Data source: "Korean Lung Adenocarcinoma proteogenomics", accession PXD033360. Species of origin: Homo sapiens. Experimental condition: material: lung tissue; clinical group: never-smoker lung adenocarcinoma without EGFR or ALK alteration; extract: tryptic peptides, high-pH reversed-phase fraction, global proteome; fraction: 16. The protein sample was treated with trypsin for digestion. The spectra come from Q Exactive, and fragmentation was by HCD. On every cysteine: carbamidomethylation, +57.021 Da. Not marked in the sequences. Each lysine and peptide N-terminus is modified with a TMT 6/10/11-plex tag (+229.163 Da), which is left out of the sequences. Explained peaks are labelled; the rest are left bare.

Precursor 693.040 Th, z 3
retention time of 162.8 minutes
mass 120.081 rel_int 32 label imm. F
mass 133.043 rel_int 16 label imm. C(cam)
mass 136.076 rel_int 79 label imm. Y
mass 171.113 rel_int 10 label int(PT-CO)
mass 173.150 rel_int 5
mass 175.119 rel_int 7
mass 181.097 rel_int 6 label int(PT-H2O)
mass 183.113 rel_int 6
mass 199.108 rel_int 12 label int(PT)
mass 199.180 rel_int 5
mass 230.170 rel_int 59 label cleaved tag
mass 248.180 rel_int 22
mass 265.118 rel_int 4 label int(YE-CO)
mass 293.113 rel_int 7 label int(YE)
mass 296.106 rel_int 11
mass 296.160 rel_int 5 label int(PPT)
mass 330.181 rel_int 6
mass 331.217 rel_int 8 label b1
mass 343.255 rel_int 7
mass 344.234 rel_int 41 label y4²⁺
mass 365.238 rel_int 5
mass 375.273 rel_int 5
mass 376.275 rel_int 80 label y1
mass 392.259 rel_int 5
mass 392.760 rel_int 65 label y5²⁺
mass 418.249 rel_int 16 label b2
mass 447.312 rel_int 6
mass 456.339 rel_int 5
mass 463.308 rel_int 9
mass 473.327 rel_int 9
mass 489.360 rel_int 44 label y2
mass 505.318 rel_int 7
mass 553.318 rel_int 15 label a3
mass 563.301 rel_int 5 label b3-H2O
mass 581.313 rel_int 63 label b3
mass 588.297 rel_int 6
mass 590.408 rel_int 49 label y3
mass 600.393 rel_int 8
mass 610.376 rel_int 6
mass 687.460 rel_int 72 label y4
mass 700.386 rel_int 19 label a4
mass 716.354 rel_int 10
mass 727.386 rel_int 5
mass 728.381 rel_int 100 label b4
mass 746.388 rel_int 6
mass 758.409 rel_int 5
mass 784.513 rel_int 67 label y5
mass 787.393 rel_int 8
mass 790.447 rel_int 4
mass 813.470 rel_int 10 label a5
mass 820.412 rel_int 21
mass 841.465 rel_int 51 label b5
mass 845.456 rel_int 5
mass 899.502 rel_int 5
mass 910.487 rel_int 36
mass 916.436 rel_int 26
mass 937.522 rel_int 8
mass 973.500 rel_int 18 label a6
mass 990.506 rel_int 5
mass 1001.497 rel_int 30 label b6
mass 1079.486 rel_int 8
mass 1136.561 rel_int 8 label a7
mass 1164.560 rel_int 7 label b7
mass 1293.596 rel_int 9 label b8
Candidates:
1. TSYFLCYEPPTIK (high, 99%)
Mods: only the fixed ones
Molecular formula: C92[13C]8H151N17[15N]2O26S
Monoisotopic mass: 2076.1007 Da
Matched intensity: 77%
Backbone bonds with an ion: 12 of 12
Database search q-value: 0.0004
Source protein: Glucose 1,6-bisphosphate synthase (PGM2L1, Q6PCE3)
Species: Homo sapiens
Neutral mass: 2076.098 Da